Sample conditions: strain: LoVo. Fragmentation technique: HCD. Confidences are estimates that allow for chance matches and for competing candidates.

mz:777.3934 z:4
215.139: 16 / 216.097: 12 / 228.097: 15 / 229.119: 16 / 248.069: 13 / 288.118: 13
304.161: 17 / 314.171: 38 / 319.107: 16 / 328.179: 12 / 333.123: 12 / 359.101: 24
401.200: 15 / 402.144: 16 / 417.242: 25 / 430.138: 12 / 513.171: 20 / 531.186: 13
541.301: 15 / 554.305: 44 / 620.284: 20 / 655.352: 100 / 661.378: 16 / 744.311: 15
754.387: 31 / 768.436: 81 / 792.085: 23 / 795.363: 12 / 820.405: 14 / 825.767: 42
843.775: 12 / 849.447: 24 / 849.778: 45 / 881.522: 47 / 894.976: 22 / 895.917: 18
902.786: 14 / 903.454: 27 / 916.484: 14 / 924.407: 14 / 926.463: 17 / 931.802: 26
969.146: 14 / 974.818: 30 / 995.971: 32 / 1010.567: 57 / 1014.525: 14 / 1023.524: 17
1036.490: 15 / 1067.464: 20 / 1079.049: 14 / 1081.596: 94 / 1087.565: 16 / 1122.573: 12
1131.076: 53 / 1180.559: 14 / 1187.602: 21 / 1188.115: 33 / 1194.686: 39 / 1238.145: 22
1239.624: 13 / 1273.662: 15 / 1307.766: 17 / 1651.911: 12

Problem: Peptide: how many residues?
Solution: 27 amino acid residues.

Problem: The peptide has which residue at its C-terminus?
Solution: R (arginine).

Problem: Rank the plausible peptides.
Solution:
- LAESC(+57.02)ATLSQEQHSQELLAELLTHLER: secure

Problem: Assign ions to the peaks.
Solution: y2 304.161, y3 417.242, y4 554.305, y5 655.352, y5 2+ 328.179, y6 768.436, y7 881.522, y8 1010.567, y9 1081.596, y9 2+ 541.301, y10 1194.686, y11 1307.766, y14 1651.911, y15 2+ 894.976, y17 2+ 1023.524, y18 2+ 1087.565, y19 2+ 1131.076, y19 3+ 754.387, y20 2+ 1187.602, y20 3+ 792.085, y21 2+ 1238.145, y21 3+ 825.767, y22 2+ 1273.662, y22 3+ 849.447, y23 3+ 902.786, y24 3+ 931.802, y25 3+ 974.818, b3 314.171, b4 401.200, y17-H2O 2+ 1014.525, y18-NH3 2+ 1079.049, y19-NH3 2+ 1122.573, internal TL 215.139, internal SQ 216.097, internal SC(+57.02) 248.069, internal AES 288.118, internal SC(+57.02)A 319.107, internal C(+57.02)AT 333.123, y22 3+ iso1 849.778

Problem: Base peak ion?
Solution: It is y5 at m/z 655.352: the last 5 residues (THLER), charge 1+.

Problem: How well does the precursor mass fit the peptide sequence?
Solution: m/z calculated: 777.3923. Resulting error: +1.4 ppm.